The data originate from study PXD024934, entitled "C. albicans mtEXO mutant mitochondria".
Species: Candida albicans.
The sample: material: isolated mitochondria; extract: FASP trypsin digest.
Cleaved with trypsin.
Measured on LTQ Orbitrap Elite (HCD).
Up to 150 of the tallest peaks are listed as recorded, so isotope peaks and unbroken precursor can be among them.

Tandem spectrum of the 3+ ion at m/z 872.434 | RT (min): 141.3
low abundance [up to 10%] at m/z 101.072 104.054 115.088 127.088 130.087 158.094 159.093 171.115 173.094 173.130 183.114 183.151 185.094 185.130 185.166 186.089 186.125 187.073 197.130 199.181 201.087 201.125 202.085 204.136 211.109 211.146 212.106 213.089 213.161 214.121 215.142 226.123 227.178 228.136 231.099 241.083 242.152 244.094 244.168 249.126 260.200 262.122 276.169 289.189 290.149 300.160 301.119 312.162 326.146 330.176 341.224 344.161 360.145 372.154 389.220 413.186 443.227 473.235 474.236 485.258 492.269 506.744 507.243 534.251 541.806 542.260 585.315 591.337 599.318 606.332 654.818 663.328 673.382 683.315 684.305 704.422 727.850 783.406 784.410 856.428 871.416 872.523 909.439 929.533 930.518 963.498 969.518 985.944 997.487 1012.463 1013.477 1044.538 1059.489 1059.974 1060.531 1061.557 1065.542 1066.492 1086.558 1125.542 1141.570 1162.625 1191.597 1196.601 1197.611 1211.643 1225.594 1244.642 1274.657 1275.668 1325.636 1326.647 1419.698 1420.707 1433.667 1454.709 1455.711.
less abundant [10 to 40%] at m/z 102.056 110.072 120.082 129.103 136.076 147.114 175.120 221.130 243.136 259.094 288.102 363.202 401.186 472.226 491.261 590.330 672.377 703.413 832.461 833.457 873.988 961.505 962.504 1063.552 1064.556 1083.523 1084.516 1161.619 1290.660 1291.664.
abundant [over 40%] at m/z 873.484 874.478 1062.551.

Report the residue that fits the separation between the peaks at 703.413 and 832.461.
Gap of 129.048 observed, consistent with residue mass 129.043 for glutamate (E).

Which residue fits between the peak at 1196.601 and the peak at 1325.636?
The spacing comes out at 129.035. That corresponds to glutamate (E), residue mass 129.043.

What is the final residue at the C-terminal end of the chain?
R = arginine.

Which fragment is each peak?
* 175.120 = y1 +R
* 276.169 = y2 +T
* 363.202 = y3 +S
* 491.261 = y4 +Q
* 590.330 = y5 +V
* 703.413 = y6 +I
* 832.461 = y7 +E
* 961.505 = y8 +E
* 1062.551 = y9 +T
* 1161.619 = y10 +V
* 1290.660 = y11 +E
* 1419.698 = y12 +E
* 202.085 = b2 +NS
* 330.176 = b3 +K
* 214.121 = b4^2 +P
* 783.406 = b7 +LNE
* 1012.463 = b9 +ND
* 506.744 = b9^2
* 1083.523 = b10 +A
* 542.260 = b10^2
* 1196.601 = b11 +L
* 1325.636 = b12 +E
* 663.328 = b12^2
* 1454.709 = b13 +E
* 727.850 = b13^2
* 158.094 = y1-NH3
* 1044.538 = y9-H2O
* 1066.492 = b10-NH3
* 654.818 = b12-NH3^2
* 300.160 = int(DAL)
* 301.119 = int(NDA)
* 341.224 = int(IVQ)
* 360.145 = int(TEE)
* 101.072 = immonium Q
* 102.056 = immonium E
* 492.269 = y4 13C
* 507.243 = b9^2 13C
* 591.337 = y5 13C
* 704.422 = y6 13C
* 833.457 = y7 13C
* 962.504 = y8 13C
* 1063.552 = y9 13C
* 1064.556 = y9 13C2
* 1162.625 = y10 13C
* 1197.611 = b11 13C
* 1291.664 = y11 13C
* 1326.647 = b12 13C
* 1420.707 = y12 13C
* 1455.711 = b13 13C

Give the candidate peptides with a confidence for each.
NSKPLNENDALEEVTEEIVQSTR
Conf.: near certain
Close rivals: nothing close

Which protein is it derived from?
Mitochondrial fusion and transport protein UGO1 (CAALFM_C504170WA, A0A1D8PNW6), residues 347 to 369.

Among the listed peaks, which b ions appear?
b2, b3, b4, b7, b9, b10, b11, b12 and b13.

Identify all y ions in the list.
y1, y2, y3, y4, y5, y6, y7, y8, y9, y10, y11 and y12.

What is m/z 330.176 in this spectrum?
The peak at m/z 330.176 is assigned to b3, which represents the first 3 residues (NSK), charge 1+.